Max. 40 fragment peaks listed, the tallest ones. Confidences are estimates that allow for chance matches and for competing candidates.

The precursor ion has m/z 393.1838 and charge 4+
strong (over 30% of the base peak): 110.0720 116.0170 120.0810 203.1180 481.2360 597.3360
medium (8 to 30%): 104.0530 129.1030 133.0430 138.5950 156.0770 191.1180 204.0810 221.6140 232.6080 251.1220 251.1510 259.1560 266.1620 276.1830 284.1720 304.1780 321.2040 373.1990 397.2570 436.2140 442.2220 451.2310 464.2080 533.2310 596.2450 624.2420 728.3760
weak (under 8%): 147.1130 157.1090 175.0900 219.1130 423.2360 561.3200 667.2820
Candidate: RFC(+57.02)C(+57.02)AFMAELHK (99%)
Share of listed intensity explained: 62%
Bond coverage: 8 of 11
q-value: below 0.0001
From protein: NADP-specific glutamate dehydrogenase (gdh, P00369)
Protein positions: 131-142
Organism: Neurospora crassa
Order taken from the database: R1-F2, A5-F6, A8-E9
Fragment assignments: y1 (147.1130) | y2 (284.1720) | y3 (397.2570) | y5 (597.3360) | y6 (728.3760) | b2 (304.1780) | b3 (464.2080) | b3^2+ (232.6080) | b4 (624.2420) | y1-H2O (129.1030) | y2-H2O (266.1620) | a2 (276.1830) | a3 (436.2140) | a4 (596.2450) | int(AF-CO) (191.1180) | int(AF) (219.1130) | int(LH) (251.1510) | int(AELH) (451.2310) | immonium M (104.0530) | immonium H (110.0720) | immonium F (120.0810) | immonium C(cam) (133.0430)

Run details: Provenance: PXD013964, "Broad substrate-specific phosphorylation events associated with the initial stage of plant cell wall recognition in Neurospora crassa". The biological source of the sample is Neurospora crassa. Experimental condition: strain: FGSC 2489; genotype: wild type; medium: Vogel's salts, pre-grown on 2% sucrose; treatment: cellobiose; dose: 0.5%; time: 2 minute. enzyme=trypsin. Source instrument: Q Exactive.